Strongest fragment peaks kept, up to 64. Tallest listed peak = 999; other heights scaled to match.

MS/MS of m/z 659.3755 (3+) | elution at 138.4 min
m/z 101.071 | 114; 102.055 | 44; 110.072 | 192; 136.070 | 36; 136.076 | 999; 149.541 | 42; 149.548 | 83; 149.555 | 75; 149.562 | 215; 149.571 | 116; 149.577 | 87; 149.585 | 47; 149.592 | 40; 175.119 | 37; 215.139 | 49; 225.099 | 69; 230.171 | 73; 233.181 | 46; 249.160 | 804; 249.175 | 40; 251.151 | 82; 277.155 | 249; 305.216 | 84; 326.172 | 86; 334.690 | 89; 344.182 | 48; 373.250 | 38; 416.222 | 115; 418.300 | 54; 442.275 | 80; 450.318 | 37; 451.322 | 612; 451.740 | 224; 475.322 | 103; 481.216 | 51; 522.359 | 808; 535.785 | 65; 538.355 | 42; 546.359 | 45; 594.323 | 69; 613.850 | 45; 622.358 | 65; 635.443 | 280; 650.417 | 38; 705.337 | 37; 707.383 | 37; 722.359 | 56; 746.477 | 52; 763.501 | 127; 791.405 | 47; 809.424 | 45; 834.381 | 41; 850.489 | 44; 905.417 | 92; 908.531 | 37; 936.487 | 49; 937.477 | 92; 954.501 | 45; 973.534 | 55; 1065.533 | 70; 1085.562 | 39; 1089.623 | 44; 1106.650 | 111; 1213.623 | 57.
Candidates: {"YLETLLHSQQQLAK(+304.21)": "99%"}
Mods: a TMTpro tag on K14; Calculated mass: 1975.1063 Da; Error: -0.8 ppm; Matched intensity: 66%; Backbone bonds with an ion: 8 of 13; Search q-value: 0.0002; Measured neutral mass: 1975.105 Da; Order taken from the database: Y1-L2, E3-L6, S8-Q9
Interpreted peaks:
Q immonium: 101.07
E immonium: 102.06
H immonium: 110.07
Y immonium: 136.08
int(TL): 215.14
int(HS): 225.10
a2: 249.16
int(LH): 251.15
b2: 277.16
whole tag: 305.22
int(LET-H2O): 326.17
int(LET): 344.18
y1: 451.32
int(HSQQ): 481.22
y2: 522.36
y8-NH3++: 613.85
y8++: 622.36
y3: 635.44
y4-NH3: 746.48
y4: 763.50
y12++: 850.49
b9: 1085.56
y7-NH3: 1089.62
y7: 1106.65
b10: 1213.62

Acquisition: Biological source: Mus musculus. Digest: trypsin. Spectra from Orbitrap Fusion, fragmentation method HCD.